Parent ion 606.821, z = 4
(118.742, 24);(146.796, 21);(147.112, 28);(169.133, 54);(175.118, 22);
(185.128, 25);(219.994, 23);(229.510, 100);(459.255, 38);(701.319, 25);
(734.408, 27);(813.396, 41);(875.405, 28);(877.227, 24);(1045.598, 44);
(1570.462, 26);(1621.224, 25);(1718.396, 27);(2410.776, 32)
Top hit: IAC[+57.0215]RSPQPDPVGTPTIFKPQSK
Conf.: 0.90
Runners-up: -
PTMs: carbamidomethylation on C3; Backbone bonds with an ion: 6 of 21; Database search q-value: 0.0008; Protein match: Proliferation marker protein Ki-67 (MKI67, P46013); Species: Homo sapiens; Observed mass: 2423.255 Da
Peak annotations:
- 147.112: y1 +K
- 459.255: y4 +PQS
- 734.408: y6 +FK
- 1045.598: y9 +PTI
- 185.128: b2 +IA
- 813.396: b7

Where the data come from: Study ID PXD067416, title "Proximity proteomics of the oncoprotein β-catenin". Taxonomy: Homo sapiens. Sample conditions: strain: HEK293T; material: cells, streptavidin pull-down of biotinylated proteins; treatment: biotin; dose: 500 µM biotin; time: 0.5 h biotin labelling; medium: DMEM with 10% fetal bovine serum. Protein digestion was performed with trypsin. Data were collected with HCD fragmentation on LTQ Orbitrap Velos.